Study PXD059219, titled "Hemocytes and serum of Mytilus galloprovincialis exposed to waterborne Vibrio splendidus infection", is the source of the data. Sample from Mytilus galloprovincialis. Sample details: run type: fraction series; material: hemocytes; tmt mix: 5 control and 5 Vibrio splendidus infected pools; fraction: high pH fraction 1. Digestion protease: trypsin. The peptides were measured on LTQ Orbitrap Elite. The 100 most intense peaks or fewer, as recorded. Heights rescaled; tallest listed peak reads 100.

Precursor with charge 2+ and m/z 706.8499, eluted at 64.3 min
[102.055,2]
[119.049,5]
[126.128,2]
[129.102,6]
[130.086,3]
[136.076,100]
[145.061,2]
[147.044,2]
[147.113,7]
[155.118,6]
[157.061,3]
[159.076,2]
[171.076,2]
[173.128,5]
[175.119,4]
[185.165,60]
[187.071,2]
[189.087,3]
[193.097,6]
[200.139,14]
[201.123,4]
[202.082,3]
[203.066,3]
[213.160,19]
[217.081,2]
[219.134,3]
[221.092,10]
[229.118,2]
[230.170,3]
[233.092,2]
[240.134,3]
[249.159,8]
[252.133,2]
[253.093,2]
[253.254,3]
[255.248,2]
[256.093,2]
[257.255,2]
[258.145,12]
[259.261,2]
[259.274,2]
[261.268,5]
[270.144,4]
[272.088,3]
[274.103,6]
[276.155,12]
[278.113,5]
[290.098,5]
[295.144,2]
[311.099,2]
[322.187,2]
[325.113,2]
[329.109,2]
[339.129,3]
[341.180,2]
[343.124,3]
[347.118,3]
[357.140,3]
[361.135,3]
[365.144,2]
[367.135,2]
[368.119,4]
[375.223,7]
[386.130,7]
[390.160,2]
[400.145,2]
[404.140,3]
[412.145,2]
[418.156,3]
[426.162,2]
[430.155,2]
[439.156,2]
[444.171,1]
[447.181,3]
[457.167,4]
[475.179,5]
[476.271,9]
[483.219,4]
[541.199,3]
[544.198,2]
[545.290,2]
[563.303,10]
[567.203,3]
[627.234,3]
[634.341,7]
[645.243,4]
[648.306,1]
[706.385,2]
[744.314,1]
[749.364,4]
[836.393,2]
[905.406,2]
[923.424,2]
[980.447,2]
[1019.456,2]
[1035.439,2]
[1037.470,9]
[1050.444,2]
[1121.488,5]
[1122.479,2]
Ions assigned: y1 +K at 147.113, y2 +E at 276.155, y3 +V at 375.223, y4 +T at 476.271, y5 +S at 563.303, y6 +A at 634.341, y7 +D at 749.364, y8 +S at 836.393, y9 +S at 923.424, y10 +G at 980.447, y11 +G at 1037.470, b2 +VL at 213.160, y1-H2O at 129.102, y1-NH3 at 130.086, y2-H2O at 258.145, y5-H2O at 545.290, y9-H2O at 905.406, y11-H2O at 1019.456, y13-H2O++ at 648.306, a2 at 185.165, internal GS at 145.061, internal AS at 159.076, internal ST-H2O at 171.076, internal TV-CO at 173.128, internal DA at 187.071, internal ST at 189.087, internal YG-CO at 193.097, internal TV at 201.123, internal GGS at 202.082, internal SD at 203.066, internal YG at 221.092, internal VE at 229.118, internal SDA-H2O at 256.093, internal SSD-H2O at 272.088, internal SDA at 274.103, internal YGG at 278.113, internal SSD at 290.098, internal GSSD at 347.118, internal SSDA at 361.135, internal YGGS at 365.144, immonium E at 102.055, immonium Y at 136.076
Rank 1: VLYGGSSDASTVEK
Probability correct: 0.99
Elemental formula: C60H97N15O24
Calculated monoisotopic mass: 1411.6831 Da
Precursor mass error: +1.5 ppm
Matched intensity: 67%
Bond coverage: 12 of 13
Order not fixed by the main ion series: V1-L2